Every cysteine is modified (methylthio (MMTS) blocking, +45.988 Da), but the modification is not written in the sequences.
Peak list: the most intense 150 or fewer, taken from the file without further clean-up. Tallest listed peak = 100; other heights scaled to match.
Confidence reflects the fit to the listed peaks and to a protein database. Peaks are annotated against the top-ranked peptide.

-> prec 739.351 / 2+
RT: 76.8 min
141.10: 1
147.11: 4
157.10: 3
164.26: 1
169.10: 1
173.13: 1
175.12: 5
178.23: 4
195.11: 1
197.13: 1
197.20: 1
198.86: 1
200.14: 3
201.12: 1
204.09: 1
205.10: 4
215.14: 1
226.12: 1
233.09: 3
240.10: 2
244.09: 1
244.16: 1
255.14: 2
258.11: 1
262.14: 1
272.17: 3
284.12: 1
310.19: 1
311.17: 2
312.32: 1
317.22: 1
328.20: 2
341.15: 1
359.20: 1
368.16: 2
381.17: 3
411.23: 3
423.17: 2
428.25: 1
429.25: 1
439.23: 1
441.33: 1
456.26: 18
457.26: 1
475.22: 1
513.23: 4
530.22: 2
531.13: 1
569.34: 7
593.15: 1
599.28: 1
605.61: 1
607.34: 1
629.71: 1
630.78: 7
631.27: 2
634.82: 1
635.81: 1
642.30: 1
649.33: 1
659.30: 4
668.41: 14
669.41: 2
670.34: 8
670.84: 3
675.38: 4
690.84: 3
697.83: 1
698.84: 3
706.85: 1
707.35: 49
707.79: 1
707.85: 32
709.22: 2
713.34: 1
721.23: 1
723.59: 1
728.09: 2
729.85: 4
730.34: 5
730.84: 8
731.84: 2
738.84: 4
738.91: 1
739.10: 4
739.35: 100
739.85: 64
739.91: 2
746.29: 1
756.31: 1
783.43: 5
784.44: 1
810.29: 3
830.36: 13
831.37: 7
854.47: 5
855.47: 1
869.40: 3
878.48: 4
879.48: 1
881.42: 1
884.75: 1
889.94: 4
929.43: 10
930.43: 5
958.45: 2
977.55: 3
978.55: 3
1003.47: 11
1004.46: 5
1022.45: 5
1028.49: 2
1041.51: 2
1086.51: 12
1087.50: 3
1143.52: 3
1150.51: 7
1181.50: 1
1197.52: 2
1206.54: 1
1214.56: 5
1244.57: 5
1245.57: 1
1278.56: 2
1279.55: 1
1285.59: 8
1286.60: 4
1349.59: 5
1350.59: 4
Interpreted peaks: 175.12: y1 | 272.17: y2 | 359.20: y3 | 456.26: y4 | 569.34: y5 | 668.41: y6 | 783.43: y7 | 854.47: y8 | 1003.47: y9 | 1150.51: y10 | 1278.56: y11 | 1349.59: y12 | 200.14: b2 | 328.20: b3 | 810.29: b7 | 1022.45: b9 | 1206.54: b11 | 255.14: y2-NH3 | 439.23: y4-NH3 | 1086.51: y10-CH4SO | 1214.56: y11-CH4SO | 630.78: y11-H2O++ | 631.27: y11-NH3++ | 1285.59: y12-CH4SO | 310.19: b3-H2O | 311.17: b3-NH3 | 411.23: b4-CH4SO | 746.29: b7-CH4SO | 958.45: b9-CH4SO | 707.35: precursor-CH4SO++ | 730.34: precursor-H2O++ | 730.84: precursor-NH3++ | 739.35: precursor++ | 457.26: y4 13C | 669.41: y6 13C | 707.85: precursor-CH4SO++ 13C | 739.85: precursor++ 13C | 784.44: y7 13C | 855.47: y8 13C | 1004.46: y9 13C | 1087.50: y10-CH4SO 13C | 1286.60: y12-CH4SO 13C | 1350.59: y12 13C
Top hit: KAQM(+15.99)CADVLPSPR (prob. 99%)
Calculated monoisotopic mass: 1476.6887 Da
Explained intensity: 69%
Protein match: DNA topoisomerase 2-alpha (Top2a, Q01320)
Organism: Mus musculus
Neutral mass: 1476.687 Da

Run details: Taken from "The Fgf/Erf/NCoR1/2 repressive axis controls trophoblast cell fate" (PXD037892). Sample: Mus musculus. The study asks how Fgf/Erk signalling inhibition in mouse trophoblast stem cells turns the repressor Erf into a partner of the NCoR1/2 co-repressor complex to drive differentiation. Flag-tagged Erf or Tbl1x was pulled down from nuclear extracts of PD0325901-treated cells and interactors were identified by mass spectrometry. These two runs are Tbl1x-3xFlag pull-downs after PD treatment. The sample: strain: TSGFP trophoblast stem cell line; material: trophoblast stem cells; genotype: Tbl1x-3xFlag overexpression; treatment: PD0325901; dose: 3 µM; extract: anti-FLAG co-immunoprecipitation of nuclear extract, on-bead digest; method: Orbitrap Fusion Lumos. Protein digestion was performed with trypsin. Acquired with HCD fragmentation.